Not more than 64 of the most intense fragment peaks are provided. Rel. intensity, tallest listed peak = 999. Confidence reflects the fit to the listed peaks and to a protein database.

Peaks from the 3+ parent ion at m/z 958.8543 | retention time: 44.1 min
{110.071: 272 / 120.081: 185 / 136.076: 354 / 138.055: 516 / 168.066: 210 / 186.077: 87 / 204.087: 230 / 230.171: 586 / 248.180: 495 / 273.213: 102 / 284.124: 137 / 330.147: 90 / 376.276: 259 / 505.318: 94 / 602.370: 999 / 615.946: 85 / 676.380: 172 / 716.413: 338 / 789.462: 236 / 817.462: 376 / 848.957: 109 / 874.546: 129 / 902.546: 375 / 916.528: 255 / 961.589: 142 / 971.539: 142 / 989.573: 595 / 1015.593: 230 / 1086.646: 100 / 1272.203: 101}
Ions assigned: {"505.32": "y2", "602.37": "y3", "716.41": "y4", "817.46": "y5", "916.53": "y6", "1015.59": "y7", "676.38": "b6", "789.46": "b7", "902.55": "b8", "989.57": "b9", "874.55": "a8", "136.08": "Imm-Y", "230.17": "whole tag"}
Sequence: RYTIAALLSPYSYSTTAVVTNPK(+229.16)E - probable, 90%
Calculated monoisotopic mass: 2873.5378 Da
Backbone bonds with an ion: 10 of 23
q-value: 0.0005
Observed mass: 2873.541 Da
Residues whose order the peaks leave open: R1-A6, P10-A17, K23-E24

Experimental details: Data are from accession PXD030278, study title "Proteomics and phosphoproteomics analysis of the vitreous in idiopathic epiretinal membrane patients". Derived from Homo sapiens. Sample details: material: vitreous humor. Protease: trypsin. Instrument: Orbitrap Exploris 480, HCD.